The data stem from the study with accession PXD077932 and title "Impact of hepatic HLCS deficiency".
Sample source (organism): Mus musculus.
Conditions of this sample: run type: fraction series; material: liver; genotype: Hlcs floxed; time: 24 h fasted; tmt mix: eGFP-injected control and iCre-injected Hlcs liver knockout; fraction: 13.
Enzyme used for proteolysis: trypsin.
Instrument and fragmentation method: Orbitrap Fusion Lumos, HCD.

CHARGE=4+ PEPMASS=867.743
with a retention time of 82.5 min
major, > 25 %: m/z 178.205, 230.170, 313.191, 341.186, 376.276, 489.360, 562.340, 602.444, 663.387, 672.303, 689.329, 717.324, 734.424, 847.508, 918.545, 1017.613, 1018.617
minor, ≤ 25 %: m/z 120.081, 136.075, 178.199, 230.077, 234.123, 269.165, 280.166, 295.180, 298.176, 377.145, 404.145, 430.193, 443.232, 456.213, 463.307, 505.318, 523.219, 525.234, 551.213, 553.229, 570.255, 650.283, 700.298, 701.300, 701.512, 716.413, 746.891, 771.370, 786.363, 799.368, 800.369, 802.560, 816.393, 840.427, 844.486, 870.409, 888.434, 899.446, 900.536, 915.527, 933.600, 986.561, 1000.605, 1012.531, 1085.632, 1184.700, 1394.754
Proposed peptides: {"SENVQDLLLLDVTPLSLGIETAGGVMTVLIK[TMT6plex]": "90%"}
Formula: C152[13C]4H268N35[15N]O49S
Calculated mass: 3466.9411 Da
Matched intensity: 18%
Cleavages seen: 10 of 30
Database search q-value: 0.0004
Source protein: Heat shock cognate 71 kDa protein (Hspa8, P63017)
Residues whose order the peaks leave open: S1-V4, Q5-L7, L10-V25
Annotated peaks: 230.170 [whole tag], 376.276 [y1], 430.193 [b4], 489.360 [y2], 602.444 [y3], 701.512 [y4], 786.363 [b7], 802.560 [y5], 899.446 [b8], 900.536 [y16-H2O++], 933.600 [y6], 1012.531 [b9]